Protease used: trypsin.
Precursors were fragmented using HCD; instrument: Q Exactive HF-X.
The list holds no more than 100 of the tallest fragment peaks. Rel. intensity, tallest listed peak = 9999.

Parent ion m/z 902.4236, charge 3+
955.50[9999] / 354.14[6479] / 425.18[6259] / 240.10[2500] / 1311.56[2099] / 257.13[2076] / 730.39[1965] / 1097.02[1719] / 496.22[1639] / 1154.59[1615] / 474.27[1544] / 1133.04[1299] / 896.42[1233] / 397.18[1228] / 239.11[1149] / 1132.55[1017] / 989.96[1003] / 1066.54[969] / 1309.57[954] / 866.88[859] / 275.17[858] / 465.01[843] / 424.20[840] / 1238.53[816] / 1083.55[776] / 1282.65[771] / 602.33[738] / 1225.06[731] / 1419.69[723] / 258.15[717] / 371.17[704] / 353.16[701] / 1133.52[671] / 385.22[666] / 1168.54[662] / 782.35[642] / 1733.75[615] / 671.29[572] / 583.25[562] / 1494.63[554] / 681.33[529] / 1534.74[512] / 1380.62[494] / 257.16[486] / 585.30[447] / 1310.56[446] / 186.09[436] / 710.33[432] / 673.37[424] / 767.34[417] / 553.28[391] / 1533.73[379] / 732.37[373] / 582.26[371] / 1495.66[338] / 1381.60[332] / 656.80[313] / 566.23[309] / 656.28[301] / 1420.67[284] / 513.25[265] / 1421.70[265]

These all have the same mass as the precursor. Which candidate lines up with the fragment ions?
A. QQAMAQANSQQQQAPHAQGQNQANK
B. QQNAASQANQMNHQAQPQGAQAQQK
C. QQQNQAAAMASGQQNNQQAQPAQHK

B: QQNAASQANQMNHQAQPQGAQAQQK. Totals of matched b and y ions: 2 for A, 17 for B and 2 for C.

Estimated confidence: very strong
Ion assignments: 955.50 (y(9)), 354.14 (b(3)-17), 425.18 (b(4)-17), 240.10 (b(2)-17), 257.13 (b(2)), 730.39 (y(7)), 1097.02 (y(20)^2), 496.22 (b(5)-17), 1154.59 (y(11)), 474.27 (y(4)), 896.42 (precursor-18^3), 239.11 (b(2)-18), 1132.55 (y(21)^2), 1066.54 (y(10)-17), 866.88 (b(16)-18^2), 275.17 (y(2)), 424.20 (b(4)-18), 1083.55 (y(10)), 1282.65 (y(12)), 602.33 (y(5)), 1225.06 (y(23)^2), 1419.69 (y(13)), 258.15 (y(2)-17), 371.17 (b(3)), 353.16 (b(3)-18), 385.22 (y(3)-18), 782.35 (b(8)-17), 1733.75 (b(16)-17), 583.25 (b(6)-17), 1534.74 (y(14) iso1), 585.30 (y(5)-17), 186.09 (int. NA), 710.33 (b(7)-18), 673.37 (y(6)), 767.34 (b(14)-18^2), 553.28 (int. PQGAQA), 1533.73 (y(14)), 582.26 (b(6)-18), 513.25 (b(5))